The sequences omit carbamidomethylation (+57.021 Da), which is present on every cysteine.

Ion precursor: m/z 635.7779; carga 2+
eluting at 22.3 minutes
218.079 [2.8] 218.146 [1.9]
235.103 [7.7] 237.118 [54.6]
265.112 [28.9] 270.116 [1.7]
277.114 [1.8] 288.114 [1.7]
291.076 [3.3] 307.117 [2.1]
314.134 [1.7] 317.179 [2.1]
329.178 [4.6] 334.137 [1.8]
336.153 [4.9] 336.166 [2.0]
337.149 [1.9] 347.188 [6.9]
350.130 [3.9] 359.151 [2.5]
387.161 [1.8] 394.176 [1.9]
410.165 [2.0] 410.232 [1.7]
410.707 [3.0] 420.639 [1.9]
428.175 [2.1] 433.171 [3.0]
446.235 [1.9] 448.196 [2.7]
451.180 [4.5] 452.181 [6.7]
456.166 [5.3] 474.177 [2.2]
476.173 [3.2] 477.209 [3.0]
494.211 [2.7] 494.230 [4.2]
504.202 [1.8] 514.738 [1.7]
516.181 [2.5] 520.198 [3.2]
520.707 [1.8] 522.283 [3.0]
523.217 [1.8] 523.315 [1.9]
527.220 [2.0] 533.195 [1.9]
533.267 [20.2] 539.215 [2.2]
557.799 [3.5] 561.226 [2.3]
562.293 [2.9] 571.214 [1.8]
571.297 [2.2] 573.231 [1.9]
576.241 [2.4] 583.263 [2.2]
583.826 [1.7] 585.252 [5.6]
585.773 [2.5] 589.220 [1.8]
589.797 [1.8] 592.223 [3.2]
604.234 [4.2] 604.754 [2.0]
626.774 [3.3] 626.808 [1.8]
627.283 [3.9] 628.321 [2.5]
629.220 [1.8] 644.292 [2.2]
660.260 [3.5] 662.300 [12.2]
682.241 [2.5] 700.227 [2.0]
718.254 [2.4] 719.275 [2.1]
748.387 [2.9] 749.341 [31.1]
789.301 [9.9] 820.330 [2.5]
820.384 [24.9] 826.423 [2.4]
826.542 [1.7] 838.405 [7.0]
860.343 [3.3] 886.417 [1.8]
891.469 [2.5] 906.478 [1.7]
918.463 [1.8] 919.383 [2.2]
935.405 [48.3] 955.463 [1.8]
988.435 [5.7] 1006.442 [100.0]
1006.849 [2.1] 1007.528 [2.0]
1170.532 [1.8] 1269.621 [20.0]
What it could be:
1) TYADASEWEAK (confidence 99%)
Precursor mass error: -7.9 ppm; Share of listed intensity explained: 63%; Observed mass: 1269.541 Da
Peak labels:
mz,ion
218.15,y2 +AK
347.19,y3 +E
533.27,y4 +W
662.30,y5 +E
749.34,y6 +S
820.38,y7 +A
935.41,y8 +D
1006.44,y9 +A
585.25,y10 2+ +Y
265.11,b2 +TY
336.15,b3 +A
451.18,b4 +D
329.18,y3-H2O
644.29,y5-H2O
988.44,y9-H2O
576.24,y10-H2O 2+
433.17,b4-H2O
504.20,b5-H2O
237.12,a2
626.77,prec-H2O 2+
350.13,YAD internal
387.16,WEA internal

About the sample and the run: Proteolysis: trypsin.